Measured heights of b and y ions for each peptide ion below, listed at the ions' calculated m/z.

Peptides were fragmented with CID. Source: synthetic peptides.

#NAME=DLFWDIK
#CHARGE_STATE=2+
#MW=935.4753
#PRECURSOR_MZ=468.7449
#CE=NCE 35
m/z 147.113; ab 2; id y1
m/z 229.118; ab 24; id b2
m/z 260.197; ab 14; id y2
m/z 281.155; ab 1; id y4^2
m/z 354.689; ab 6; id y5^2
m/z 375.224; ab 6; id y3
m/z 376.187; ab 10; id b3
m/z 411.231; ab 2; id y6^2
m/z 561.303; ab 33; id y4
m/z 562.266; ab 9; id b4
m/z 677.293; ab 14; id b5
m/z 708.372; ab 100; id y5
m/z 790.377; ab 4; id b6
m/z 821.456; ab 1; id y6
//

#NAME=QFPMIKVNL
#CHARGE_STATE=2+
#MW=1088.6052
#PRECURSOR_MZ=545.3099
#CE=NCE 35
m/z 246.145; ab 5; id y2
m/z 276.134; ab 30; id b2
m/z 345.213; ab 5; id y3
m/z 359.220; ab 1; id y6^2
m/z 373.187; ab 2; id b3
m/z 373.207; ab 2; id b6^2
m/z 407.746; ab 100; id y7^2
m/z 422.741; ab 3; id b7^2
m/z 473.308; ab 84; id y4
m/z 479.763; ab 18; id b8^2
m/z 481.281; ab 4; id y8^2
m/z 504.228; ab 2; id b4
m/z 586.392; ab 11; id y5
m/z 617.312; ab 6; id b5
m/z 717.433; ab 4; id y6
m/z 745.407; ab 2; id b6
m/z 814.486; ab 88; id y7
m/z 844.475; ab 4; id b7
m/z 958.518; ab 2; id b8
m/z 961.554; ab 1; id y8
//

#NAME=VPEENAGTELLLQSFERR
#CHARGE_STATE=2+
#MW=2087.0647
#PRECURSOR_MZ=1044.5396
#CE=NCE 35
m/z 326.171; ab 1; id b3
m/z 331.220; ab 7; id y2
m/z 455.214; ab 3; id b4
m/z 460.263; ab 1; id y3
m/z 569.257; ab 4; id b5
m/z 581.341; ab 7; id y9^2
m/z 607.331; ab 2; id y4
m/z 640.294; ab 3; id b6
m/z 645.862; ab 1; id y10^2
m/z 694.363; ab 5; id y5
m/z 696.386; ab 4; id y11^2
m/z 697.315; ab 3; id b7
m/z 760.415; ab 14; id y13^2
m/z 798.363; ab 2; id b8
m/z 817.436; ab 79; id y14^2
m/z 822.422; ab 4; id y6
m/z 881.958; ab 100; id y15^2
m/z 927.405; ab 7; id b9
m/z 935.506; ab 4; id y7
m/z 946.479; ab 33; id y16^2
m/z 957.484; ab 3; id b17^2
m/z 995.005; ab 32; id y17^2
m/z 1048.590; ab 1; id y8
m/z 1153.573; ab 3; id b11
m/z 1161.674; ab 16; id y9
m/z 1266.658; ab 3; id b12
m/z 1290.716; ab 2; id y10
m/z 1391.764; ab 2; id y11
m/z 1394.716; ab 3; id b13
m/z 1448.786; ab 4; id y12
m/z 1481.748; ab 1; id b14
m/z 1519.823; ab 2; id y13
m/z 1628.817; ab 1; id b15
m/z 1633.866; ab 1; id y14
m/z 1757.859; ab 6; id b16
m/z 1762.908; ab 1; id y15
m/z 1891.951; ab 1; id y16
m/z 1913.960; ab 13; id b17
//

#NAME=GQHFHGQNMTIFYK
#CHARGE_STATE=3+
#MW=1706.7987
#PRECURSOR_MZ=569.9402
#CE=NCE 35
m/z 186.087; ab 4; id b2
m/z 229.126; ab 1; id y3^2
m/z 304.140; ab 5; id b5^2
m/z 310.176; ab 8; id y2
m/z 323.146; ab 4; id b3
m/z 332.651; ab 2; id b6^2
m/z 336.192; ab 1; id y5^2
m/z 396.680; ab 17; id b7^2
m/z 401.712; ab 1; id y6^2
m/z 453.702; ab 22; id b8^2
m/z 457.245; ab 11; id y3
m/z 458.733; ab 3; id y7^2
m/z 470.215; ab 3; id b4
m/z 519.222; ab 14; id b9^2
m/z 522.763; ab 1; id y8^2
m/z 551.273; ab 16; id y9^2
m/z 570.329; ab 1; id y4
m/z 607.274; ab 14; id b5
m/z 619.803; ab 12; id y10^2
m/z 626.288; ab 9; id b11^2
m/z 664.295; ab 4; id b6
m/z 671.376; ab 32; id y5
m/z 693.337; ab 33; id y11^2
m/z 699.822; ab 9; id b12^2
m/z 761.867; ab 100; id y12^2
m/z 781.354; ab 11; id b13^2
m/z 792.354; ab 3; id b7
m/z 802.417; ab 12; id y6
m/z 825.896; ab 1; id y13^2
m/z 906.397; ab 1; id b8
m/z 916.460; ab 19; id y7
m/z 1037.437; ab 1; id b9
m/z 1044.518; ab 1; id y8
m/z 1101.540; ab 6; id y9
m/z 1138.485; ab 1; id b10
m/z 1238.599; ab 3; id y10
m/z 1251.569; ab 1; id b11
m/z 1398.637; ab 1; id b12
//

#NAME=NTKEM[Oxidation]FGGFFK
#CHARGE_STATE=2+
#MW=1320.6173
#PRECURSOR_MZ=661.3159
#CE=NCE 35
m/z 216.098; ab 3; id b2
m/z 278.150; ab 1; id y5^2
m/z 294.181; ab 9; id y2
m/z 344.193; ab 4; id b3
m/z 384.173; ab 1; id b6^2
m/z 412.684; ab 1; id b7^2
m/z 425.202; ab 1; id y7^2
m/z 441.195; ab 6; id b8^2
m/z 441.250; ab 6; id y3
m/z 473.235; ab 10; id b4
m/z 498.271; ab 8; id y4
m/z 514.729; ab 2; id b9^2
m/z 553.771; ab 100; id y9^2
m/z 555.293; ab 21; id y5
m/z 588.263; ab 1; id b10^2
m/z 604.294; ab 35; id y10^2
m/z 702.361; ab 18; id y6
m/z 767.339; ab 5; id b6
m/z 824.361; ab 1; id b7
m/z 849.396; ab 29; id y7
m/z 881.382; ab 2; id b8
m/z 978.439; ab 66; id y8
m/z 1028.451; ab 9; id b9
m/z 1106.534; ab 18; id y9
m/z 1175.519; ab 13; id b10
m/z 1207.582; ab 1; id y10
//